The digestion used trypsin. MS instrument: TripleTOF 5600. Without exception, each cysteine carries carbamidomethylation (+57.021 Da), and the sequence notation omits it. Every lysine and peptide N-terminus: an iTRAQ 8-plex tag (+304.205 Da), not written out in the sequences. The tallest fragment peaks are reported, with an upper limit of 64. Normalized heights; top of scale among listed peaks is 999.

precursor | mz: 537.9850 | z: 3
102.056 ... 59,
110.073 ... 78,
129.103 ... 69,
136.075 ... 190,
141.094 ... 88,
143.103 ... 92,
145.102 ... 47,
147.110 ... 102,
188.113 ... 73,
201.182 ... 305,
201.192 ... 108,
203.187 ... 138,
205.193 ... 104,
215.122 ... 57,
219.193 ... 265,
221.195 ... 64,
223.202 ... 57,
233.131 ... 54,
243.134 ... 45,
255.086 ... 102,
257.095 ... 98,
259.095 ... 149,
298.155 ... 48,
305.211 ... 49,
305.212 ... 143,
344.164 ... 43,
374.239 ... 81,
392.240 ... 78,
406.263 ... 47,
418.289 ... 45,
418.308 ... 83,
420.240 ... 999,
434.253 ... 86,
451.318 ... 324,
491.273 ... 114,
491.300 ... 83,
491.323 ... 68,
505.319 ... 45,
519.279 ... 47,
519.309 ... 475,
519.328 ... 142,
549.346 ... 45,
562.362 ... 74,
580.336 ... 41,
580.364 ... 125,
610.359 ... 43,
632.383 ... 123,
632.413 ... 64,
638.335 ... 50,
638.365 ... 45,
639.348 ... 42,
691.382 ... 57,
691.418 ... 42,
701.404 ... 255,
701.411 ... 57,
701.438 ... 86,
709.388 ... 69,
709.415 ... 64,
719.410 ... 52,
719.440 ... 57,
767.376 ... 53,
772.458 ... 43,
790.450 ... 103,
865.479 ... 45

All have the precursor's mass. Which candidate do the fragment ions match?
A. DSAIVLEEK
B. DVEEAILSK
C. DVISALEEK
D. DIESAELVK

The answer is C.

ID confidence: firm
Fragment annotation: [(420.240, "b_1"), (519.309, "b_2"), (451.318, "y_1"), (305.212, "cleaved tag"), (580.364, "y_2"), (632.383, "b_3"), (790.450, "b_5"), (392.240, "a_1"), (491.323, "a_2"), (709.415, "y_3"), (102.056, "imm(E)"), (701.411, "b_4-H2O"), (691.382, "y_3-H2O"), (719.410, "b_4"), (772.458, "b_5-H2O")]